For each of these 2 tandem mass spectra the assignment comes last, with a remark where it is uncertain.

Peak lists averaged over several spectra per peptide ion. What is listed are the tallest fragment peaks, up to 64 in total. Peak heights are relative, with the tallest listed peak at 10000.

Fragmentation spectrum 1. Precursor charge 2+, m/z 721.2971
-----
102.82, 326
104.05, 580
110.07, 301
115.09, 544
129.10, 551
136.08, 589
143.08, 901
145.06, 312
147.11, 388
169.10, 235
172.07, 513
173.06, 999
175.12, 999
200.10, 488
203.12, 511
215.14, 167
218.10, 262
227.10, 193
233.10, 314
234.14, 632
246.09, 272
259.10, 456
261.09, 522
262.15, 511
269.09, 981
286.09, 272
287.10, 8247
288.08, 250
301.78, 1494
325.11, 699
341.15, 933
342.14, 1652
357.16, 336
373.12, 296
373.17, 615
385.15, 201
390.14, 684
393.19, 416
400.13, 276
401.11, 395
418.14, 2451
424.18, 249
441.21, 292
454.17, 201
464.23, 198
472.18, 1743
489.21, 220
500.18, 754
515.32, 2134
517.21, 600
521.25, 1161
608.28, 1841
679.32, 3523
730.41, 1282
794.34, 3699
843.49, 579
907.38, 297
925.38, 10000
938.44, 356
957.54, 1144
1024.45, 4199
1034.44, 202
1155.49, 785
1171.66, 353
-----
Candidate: DGNMVMDASGAMSR
Probability: 99%
Cleavages seen: 12 of 13 | From protein: Protein TraG (traG, P33790) | Residues: 501-514 | Species: Escherichia coli
Fragment assignments: 925.38 y9, 287.10 b3, 1024.45 y10, 794.34 y8, 679.32 y7, 418.14 b4, 608.28 y6, 521.25 y5, 173.06 b2, 175.12 y1, 269.09 b3-H2O, 1155.49 y11, 500.18 b5-NH3, 390.14 a4, 517.21 b5, 104.05 imm M, 172.07 internal GN, 262.15 y2, 259.10 a3, 393.19 y3, 401.11 b4-NH3, 145.06 a2, 907.38 y9-H2O, 400.13 b4-H2O, 246.09 internal NM, 218.10 internal NM-CO, 489.21 a5, 464.23 y4

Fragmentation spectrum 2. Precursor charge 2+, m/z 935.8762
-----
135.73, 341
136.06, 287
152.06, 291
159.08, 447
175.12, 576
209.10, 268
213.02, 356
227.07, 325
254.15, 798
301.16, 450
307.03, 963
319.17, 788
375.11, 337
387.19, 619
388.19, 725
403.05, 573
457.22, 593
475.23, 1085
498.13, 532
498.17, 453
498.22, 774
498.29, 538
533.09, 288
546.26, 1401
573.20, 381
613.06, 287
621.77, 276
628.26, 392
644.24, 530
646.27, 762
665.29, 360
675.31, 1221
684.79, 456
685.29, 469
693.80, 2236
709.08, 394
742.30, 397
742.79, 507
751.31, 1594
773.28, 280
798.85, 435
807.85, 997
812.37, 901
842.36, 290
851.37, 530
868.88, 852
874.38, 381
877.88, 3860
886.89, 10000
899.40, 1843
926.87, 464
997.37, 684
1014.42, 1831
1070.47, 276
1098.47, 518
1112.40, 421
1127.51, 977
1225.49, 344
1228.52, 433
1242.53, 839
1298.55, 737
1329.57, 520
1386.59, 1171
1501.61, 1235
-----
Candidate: ASIDGSDLDSHEASS(+79.97)GSR
Probability: 70%
Also possible: ASIDGSDLDSHEASSGS(+79.97)R (prob. 25%)
The site of the modification is ambiguous.
From protein: Protein TraG (traG, P33790) | Residues: 652-669 | Species: Escherichia coli
Fragment assignments for the first candidate: 886.89 parent-H3PO4++, 693.80 y14-H3PO4++, 899.40 y9-H3PO4, 1014.42 y10-H3PO4, 751.31 y15-H3PO4++, 546.26 y6-H3PO4, 1501.61 y15-H3PO4, 675.31 y7-H3PO4, 1386.59 y14-H3PO4, 475.23 y5-H3PO4, 807.85 y16-H3PO4++, 1127.51 y11-H3PO4, 812.37 y8-H3PO4, 1242.53 y12-H3PO4, 254.15 b3-H2O, 319.17 y3, 646.27 b7, 1298.55 b13, 388.19 y4-H3PO4, 997.37 y9, 387.19 b4, 175.12 y1, 644.24 y6, 851.37 y17-H3PO4++, 1329.57 y13-H3PO4, 1098.47 b11, 742.79 y14++, 926.87 parent-H2O++, 301.16 y3-H2O, 159.08 b2, 1112.40 y10, 628.26 b7-H2O, 573.20 y5, 874.38 b9, 665.29 y13-H3PO4++, 1225.49 y11, 375.11 internal DGSD, 773.28 y7, 1070.47 a11, 621.77 y12-H3PO4++

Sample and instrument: organism=Escherichia coli. Fragment ions were generated by HCD.